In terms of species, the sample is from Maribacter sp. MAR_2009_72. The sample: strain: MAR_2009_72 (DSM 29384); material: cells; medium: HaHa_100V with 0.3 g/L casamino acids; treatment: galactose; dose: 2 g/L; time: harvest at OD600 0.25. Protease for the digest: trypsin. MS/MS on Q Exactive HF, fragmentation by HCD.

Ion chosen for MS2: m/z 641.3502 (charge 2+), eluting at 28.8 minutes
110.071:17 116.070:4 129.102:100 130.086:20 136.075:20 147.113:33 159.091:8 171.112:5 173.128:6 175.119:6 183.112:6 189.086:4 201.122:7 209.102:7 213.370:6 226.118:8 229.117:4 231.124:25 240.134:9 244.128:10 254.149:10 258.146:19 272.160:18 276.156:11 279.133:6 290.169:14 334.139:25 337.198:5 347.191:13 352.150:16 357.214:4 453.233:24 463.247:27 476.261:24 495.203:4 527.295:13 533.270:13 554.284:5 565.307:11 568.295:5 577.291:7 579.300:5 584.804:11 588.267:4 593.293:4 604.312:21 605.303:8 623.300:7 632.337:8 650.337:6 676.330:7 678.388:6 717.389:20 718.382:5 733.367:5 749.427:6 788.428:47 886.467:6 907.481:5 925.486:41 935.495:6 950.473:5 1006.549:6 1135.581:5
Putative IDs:
1. LDKHAIAWAEK [99%]
Mods: none; Error: -1.5 ppm; Explained intensity: 65%; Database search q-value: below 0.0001; Residues whose order the peaks leave open: none
Peak labels:
ion	m/z
imm H	110.071
y(1)-H2O	129.102
y(1)-NH3	130.086
y(1)	147.113
imm W	159.091
a(2)	201.122
int. HA	209.102
b(2)	229.117
int. DK	244.128
y(2)-H2O	258.146
y(2)	276.156
int. KHA	337.198
y(3)	347.191
b(3)	357.214
y(8)++	463.247
b(4)-H2O	476.261
y(9)++	527.295
y(4)	533.270
b(5)	565.307
b(10)++	568.295
y(10)++	584.804
y(5)	604.312
p-H2O++	632.337
b(6)	678.388
y(6)	717.389
b(7)	749.427
y(7)	788.428
y(8)-H2O	907.481
y(8)	925.486
b(8)	935.495
b(9)	1006.549
b(10)	1135.581